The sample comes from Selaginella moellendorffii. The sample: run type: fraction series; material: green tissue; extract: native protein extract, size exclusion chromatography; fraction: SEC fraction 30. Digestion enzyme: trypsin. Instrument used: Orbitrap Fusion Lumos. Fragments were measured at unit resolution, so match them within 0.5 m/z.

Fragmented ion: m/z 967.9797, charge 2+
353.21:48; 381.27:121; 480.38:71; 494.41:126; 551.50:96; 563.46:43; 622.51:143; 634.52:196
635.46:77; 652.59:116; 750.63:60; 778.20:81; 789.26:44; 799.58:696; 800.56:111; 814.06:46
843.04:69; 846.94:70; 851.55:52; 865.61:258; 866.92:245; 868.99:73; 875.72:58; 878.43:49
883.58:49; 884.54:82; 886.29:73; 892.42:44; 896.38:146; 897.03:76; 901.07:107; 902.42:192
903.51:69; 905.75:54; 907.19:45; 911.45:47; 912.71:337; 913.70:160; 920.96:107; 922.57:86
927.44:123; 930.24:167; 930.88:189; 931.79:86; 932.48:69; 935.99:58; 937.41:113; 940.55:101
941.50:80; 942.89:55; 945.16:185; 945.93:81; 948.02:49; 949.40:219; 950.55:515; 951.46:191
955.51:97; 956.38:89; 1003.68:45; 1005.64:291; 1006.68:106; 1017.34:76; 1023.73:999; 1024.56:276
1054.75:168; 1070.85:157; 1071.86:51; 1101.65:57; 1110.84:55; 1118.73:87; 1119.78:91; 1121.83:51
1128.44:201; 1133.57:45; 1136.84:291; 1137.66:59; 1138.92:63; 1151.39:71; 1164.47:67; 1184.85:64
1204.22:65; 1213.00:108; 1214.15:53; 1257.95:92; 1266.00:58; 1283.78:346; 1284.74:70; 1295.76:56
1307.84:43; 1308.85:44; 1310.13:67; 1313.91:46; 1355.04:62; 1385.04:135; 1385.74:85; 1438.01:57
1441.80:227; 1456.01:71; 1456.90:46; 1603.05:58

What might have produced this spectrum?
[-17.0265]-QVAVLSAFLGTDQAAM[+15.9949]DAK
Reliability: confident

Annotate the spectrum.
1023.73 = y10; 799.58 = b8; 1283.78 = y12; 912.71 = b9 or y18++; 1005.64 = y10-H2O; 1136.84 = y11; 1024.56 = y10 iso1; 865.61 = y8; 1441.80 = y14; 634.52 = b7-H2O; 1070.85 = b11; 622.51 = y6; 1385.04 = b14; 494.41 = b5; 381.27 = b4; 652.59 = b7; 800.56 = b8 iso1; 1006.68 = y10-H2O iso1; 551.50 = y5; 1119.78 = y11-NH3; 1118.73 = y11-H2O; 778.20 = y15++; 480.38 = y4; 1456.01 = b15; 1284.74 = y12 iso1; 1355.04 = y13; 750.63 = y7; 1137.66 = y11 iso1; 1603.05 = b16; 1438.01 = b15-H2O; 1295.76 = b13-H2O; 1071.86 = b11 iso1; 1456.90 = b15 iso1; 1313.91 = b13; 563.46 = b6-H2O

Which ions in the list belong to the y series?
y4, y5, y6, y7, y8, y10, y11, y12, y13, y14 and y15.

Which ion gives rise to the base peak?
m/z 1023.73 corresponds to y10, i.e. the last 10 residues (GTDQAAMDAK), charge 1+.

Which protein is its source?
Plant heme peroxidase family profile domain-containing protein (SELMODRAFT_133248, D8T6U6), residues 198 to 216; number of other genes with the same peptide: 1.